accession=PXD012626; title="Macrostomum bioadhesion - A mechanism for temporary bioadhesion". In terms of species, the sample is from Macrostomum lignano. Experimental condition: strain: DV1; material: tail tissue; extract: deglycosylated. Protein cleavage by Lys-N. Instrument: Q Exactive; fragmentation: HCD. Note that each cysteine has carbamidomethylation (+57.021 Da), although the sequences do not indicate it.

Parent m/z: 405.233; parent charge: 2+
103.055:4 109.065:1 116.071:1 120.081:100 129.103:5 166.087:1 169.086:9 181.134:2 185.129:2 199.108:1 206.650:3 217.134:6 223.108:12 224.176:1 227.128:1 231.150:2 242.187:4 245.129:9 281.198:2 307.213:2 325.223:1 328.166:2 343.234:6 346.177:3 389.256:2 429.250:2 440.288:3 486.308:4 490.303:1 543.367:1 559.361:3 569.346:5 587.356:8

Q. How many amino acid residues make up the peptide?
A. Residues: 7.

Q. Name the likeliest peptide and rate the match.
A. KLTPFFG
Chance of being right: 99%

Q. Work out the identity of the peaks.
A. 223.108 (y(2)) | 242.187 (b(2)) | 343.234 (b(3)) | 440.288 (b(4)) | 587.356 (b(5)) | 224.176 (b(2)-H2O) | 325.223 (b(3)-H2O) | 569.346 (b(5)-H2O) | 559.361 (a(5)) | 199.108 (internal TP) | 217.134 (internal PF-CO) | 245.129 (internal PF) | 328.166 (internal TPF-H2O) | 346.177 (internal TPF) | 120.081 (immonium F)

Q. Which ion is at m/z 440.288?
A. m/z 440.288: b(4), the first 4 residues (KLTP), charge 1+.